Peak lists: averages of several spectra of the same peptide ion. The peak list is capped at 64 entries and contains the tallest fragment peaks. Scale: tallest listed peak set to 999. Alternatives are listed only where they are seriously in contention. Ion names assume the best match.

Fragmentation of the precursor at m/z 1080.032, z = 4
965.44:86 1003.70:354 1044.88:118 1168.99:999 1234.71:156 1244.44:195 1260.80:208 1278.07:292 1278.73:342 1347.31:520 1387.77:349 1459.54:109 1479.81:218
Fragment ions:
1003.70,y5+
1387.77,y9+
1168.99,y18++
1278.07,y20++ +AF
1479.81,y24++
1260.80,b9+
Possible identities:
- [iTRAQ8plex]-GISLSEQQLVDC[Carbamidomethyl]AGAFNNYGC[Carbamidomethyl]NGGLPSQ[Deamidated]AFEYIK[iTRAQ8plex], 25%
- [iTRAQ8plex]-GISLSEQQLVDC[Carbamidomethyl]AGAFNNYGC[Carbamidomethyl]N[Deamidated]GGLPSQAFEYIK[iTRAQ8plex], 20%
- none of these, 55%
The peaks do not settle the modification site.

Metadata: The biological source of the sample is Arabidopsis thaliana. Fragmentation used: CID. MS2 resolution: low (0.5 m/z tolerance).